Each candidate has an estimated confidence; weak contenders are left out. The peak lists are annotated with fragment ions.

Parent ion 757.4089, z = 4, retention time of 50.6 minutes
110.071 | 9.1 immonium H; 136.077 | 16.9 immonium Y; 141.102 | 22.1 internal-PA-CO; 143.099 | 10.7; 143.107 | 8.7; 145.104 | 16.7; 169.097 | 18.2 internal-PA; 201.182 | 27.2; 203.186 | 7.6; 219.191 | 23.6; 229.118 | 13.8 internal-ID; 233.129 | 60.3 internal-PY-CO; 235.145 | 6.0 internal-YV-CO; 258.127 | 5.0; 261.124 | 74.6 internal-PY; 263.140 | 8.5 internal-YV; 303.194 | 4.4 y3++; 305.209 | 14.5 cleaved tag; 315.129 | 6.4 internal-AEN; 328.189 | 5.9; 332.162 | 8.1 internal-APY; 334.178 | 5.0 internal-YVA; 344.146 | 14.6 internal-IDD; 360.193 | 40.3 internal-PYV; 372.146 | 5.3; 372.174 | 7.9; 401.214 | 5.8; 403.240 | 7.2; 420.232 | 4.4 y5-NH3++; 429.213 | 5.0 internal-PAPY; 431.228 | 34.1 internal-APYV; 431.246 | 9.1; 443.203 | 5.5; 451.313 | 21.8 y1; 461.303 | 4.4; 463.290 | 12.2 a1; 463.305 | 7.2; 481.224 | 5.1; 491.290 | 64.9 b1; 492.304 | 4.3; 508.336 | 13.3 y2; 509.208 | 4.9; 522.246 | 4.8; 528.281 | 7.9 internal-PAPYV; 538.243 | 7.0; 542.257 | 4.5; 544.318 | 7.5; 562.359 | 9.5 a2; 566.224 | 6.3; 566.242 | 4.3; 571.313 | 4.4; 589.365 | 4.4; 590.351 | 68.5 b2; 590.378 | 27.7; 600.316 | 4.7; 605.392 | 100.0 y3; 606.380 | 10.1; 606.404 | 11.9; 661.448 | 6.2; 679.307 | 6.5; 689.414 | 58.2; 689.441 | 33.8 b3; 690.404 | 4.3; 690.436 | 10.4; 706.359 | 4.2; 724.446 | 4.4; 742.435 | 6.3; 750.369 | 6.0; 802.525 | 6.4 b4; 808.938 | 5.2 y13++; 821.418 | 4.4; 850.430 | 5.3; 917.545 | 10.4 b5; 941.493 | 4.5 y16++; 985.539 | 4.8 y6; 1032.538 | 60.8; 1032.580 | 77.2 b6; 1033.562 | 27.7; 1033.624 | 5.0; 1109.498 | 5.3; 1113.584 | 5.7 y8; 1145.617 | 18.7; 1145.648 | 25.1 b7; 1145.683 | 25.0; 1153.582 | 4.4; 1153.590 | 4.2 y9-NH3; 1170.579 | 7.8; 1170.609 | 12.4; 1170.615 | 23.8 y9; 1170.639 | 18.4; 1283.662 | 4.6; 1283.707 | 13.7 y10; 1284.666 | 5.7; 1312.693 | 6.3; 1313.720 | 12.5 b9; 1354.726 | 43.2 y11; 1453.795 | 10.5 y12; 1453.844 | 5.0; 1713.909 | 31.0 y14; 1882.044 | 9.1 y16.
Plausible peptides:
1. [iTRAQ8plex]-WVVIDDLPAPYVAIGGAENHPGK[iTRAQ8plex]	very strong
Modifications: an iTRAQ 8-plex tag on the N-terminus and an iTRAQ 8-plex tag on K23 | Chemical formula: C126[13C]14H216N34[15N]2O38 | Explained intensity: 62% | Backbone bonds with an ion: 18 of 22 | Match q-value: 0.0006 | Observed mass: 3025.606 Da

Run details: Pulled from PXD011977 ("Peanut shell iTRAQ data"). The sample was prepared from Arachis hypogaea. Sample details: run type: fraction series; material: shell; extract: high-pH reversed-phase peptide fraction; itraq channels: mixed treatment conditions. Proteins were digested with trypsin. The spectra were recorded on TripleTOF 5600.